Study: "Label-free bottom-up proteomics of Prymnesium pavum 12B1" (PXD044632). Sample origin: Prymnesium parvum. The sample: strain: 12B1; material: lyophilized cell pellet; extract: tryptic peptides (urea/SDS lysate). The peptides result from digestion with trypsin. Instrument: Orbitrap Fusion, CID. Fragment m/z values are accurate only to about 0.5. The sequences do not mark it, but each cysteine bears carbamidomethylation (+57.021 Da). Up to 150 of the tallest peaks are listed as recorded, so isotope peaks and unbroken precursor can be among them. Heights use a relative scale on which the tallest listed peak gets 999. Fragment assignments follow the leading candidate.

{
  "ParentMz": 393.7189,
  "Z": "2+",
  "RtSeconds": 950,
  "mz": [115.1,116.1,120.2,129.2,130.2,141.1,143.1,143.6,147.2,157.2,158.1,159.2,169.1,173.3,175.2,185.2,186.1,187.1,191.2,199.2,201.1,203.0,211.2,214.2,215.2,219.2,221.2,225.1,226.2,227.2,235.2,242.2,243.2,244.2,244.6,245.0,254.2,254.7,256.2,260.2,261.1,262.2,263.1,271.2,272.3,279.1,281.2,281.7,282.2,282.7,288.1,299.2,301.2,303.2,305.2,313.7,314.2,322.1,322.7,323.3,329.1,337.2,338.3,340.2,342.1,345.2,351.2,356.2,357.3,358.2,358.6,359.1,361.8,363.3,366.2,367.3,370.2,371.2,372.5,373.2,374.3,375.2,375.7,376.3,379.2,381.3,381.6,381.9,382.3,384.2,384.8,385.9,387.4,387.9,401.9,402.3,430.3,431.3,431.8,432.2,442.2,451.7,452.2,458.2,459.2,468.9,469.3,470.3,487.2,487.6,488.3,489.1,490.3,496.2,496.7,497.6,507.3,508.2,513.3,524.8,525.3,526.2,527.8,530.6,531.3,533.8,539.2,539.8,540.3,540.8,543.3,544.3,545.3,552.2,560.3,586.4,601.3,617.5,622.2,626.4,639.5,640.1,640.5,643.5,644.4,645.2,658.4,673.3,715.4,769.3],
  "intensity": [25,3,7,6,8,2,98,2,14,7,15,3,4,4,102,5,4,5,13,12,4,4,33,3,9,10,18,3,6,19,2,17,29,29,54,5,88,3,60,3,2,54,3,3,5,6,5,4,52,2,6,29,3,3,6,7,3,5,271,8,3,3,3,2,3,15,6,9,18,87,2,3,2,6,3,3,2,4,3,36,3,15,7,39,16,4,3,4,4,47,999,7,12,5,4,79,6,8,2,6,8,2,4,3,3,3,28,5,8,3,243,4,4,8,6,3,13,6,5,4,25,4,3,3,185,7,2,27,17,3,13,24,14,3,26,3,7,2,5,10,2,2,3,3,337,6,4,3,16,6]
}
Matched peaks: 115.1 a2; 143.1 b2; 256.2 b3; 322.7 y6++; 358.2 y7++; 384.2 y4-H2O; 384.8 parent-H2O++; 402.3 y4; 525.3 b6-H2O; 526.2 b6-H2O isotope; 531.3 y5; 644.4 y6; 645.2 y6 isotope
Best match: AALEGTPK
ID confidence: secure, 99%
Precursor mass error: -6.4 ppm
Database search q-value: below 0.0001
Order taken from the database: G5-K8